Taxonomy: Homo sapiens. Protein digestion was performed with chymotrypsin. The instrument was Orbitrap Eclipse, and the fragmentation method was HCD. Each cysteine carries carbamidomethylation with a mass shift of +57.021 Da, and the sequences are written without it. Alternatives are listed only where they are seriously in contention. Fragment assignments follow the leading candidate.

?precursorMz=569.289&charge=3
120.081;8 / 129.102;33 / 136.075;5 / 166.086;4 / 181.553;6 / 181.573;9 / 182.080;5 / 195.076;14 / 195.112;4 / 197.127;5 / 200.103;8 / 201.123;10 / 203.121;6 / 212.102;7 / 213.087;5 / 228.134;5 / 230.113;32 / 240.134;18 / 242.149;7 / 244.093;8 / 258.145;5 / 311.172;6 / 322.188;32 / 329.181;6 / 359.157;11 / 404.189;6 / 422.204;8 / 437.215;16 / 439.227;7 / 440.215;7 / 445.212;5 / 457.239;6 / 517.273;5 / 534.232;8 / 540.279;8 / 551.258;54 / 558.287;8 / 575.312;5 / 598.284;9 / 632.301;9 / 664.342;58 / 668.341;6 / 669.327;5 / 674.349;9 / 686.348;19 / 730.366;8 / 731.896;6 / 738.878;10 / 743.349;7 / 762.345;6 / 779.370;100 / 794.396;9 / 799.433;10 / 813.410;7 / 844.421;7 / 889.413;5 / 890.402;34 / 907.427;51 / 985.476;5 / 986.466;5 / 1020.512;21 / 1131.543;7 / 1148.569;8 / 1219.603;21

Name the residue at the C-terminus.
Phenylalanine (F).

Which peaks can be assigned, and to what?
166.086	y1
322.188	y2
437.215	y3
551.258	y4
664.342	y5
779.370	y6
907.427	y7
1020.512	y8
1148.569	y9
1219.603	y10
674.349	y11^2+
738.878	y12^2+
230.113	b2
359.157	b3
558.287	b5
686.348	b6
799.433	b7
534.232	y4-17
762.345	y6-17
889.413	y7-18
890.402	y7-17
445.212	y7-18^2+
1131.543	y9-17
730.366	y12-17^2+
794.396	y13-17^2+
212.102	b2-18
213.087	b2-17
540.279	b5-18
668.341	b6-18
669.327	b6-17
200.103	internal-AQ
228.134	internal-LN
240.134	internal-EK-18
242.149	internal-QL
244.093	internal-QD
258.145	internal-EK
311.172	internal-EKA-18
329.181	internal-EKA
457.239	internal-QEKA
120.081	Imm-F

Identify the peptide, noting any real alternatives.
TQEKAQLQDLNDRF, probability 99%

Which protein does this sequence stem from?
Neurofilament light polypeptide (NEFL, P07196), residues 88 to 101.